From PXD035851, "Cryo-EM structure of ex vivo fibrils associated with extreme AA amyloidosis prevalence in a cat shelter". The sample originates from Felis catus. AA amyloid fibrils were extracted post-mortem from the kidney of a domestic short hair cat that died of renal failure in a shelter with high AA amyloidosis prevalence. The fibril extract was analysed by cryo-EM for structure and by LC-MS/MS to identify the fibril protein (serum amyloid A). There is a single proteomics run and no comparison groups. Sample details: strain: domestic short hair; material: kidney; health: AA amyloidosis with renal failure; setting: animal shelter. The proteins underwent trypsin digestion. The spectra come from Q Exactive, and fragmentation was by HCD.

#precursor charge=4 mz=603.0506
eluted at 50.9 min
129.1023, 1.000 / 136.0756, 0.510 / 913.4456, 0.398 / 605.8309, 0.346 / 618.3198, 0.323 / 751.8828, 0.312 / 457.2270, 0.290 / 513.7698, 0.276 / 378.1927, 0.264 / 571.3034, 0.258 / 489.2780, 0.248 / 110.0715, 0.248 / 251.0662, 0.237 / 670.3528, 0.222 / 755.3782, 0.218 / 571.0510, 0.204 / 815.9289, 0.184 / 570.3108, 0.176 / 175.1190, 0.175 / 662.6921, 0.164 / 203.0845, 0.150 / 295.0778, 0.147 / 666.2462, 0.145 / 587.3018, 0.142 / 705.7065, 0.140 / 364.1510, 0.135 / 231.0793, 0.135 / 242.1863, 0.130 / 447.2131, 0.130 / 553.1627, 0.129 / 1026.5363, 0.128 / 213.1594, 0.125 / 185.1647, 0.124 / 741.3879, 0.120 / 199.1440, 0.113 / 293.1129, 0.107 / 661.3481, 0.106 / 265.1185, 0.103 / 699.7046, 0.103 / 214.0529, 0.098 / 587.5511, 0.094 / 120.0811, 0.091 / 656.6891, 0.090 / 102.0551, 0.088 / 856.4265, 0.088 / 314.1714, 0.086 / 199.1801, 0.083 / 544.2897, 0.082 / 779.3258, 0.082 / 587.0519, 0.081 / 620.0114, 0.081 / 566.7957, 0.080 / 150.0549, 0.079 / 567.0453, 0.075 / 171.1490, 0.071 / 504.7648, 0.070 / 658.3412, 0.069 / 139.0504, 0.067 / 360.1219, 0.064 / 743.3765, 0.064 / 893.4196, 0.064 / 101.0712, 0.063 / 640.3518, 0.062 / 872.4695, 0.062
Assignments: y1 +R (175.1190), y4 +SNI (489.2780), y5 +E (618.3198), y6 +H (755.3782), y6 2+ (378.1927), y7 +T (856.4265), y8 +G (913.4456), y8 2+ (457.2270), y9 +I (1026.5363), y9 2+ (513.7698), y10 2+ +L (570.3108), y11 2+ +A (605.8309), y12 2+ +E (670.3528), y13 2+ +Y (751.8828), y14 2+ +K (815.9289), y14 3+ (544.2897), y15 2+ +L (872.4695), y17 3+ +EI (662.6921), y18 3+ +E (705.7065), b2 +M(ox)M(ox) (295.0778), b4 +EE (553.1627), b5 +I (666.2462), b6 +L (779.3258), y9-H2O 2+ (504.7648), y12-H2O 2+ (661.3481), y13-NH3 2+ (743.3765), b2-CH4SO (231.0793), b3-CH4SO (360.1219), parent-CH4SO 4+ (587.0519), internal-LK (242.1863), internal-YE-CO (265.1185), internal-YE (293.1129), internal-EAL (314.1714), internal-YEA (364.1510), immonium E (102.0551), immonium H (110.0715), immonium Y (136.0756), parent-CH4SO 4+ isotope (587.3018), parent-CH4SO 4+ 2nd isotope (587.5511)
Peptide call: M(ox)M(ox)EEILKYEALIGTHESNIR
P(correct): 99%
Modified residues: oxidation on M1 and oxidation on M2
Error: +0.7 ppm
Share of listed intensity explained: 65%
Backbone bonds with an ion: 16 of 19
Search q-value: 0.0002
Species: Felis catus
Precursor neutral mass: 2408.173 Da
Order not shown by the fragments: S17-I19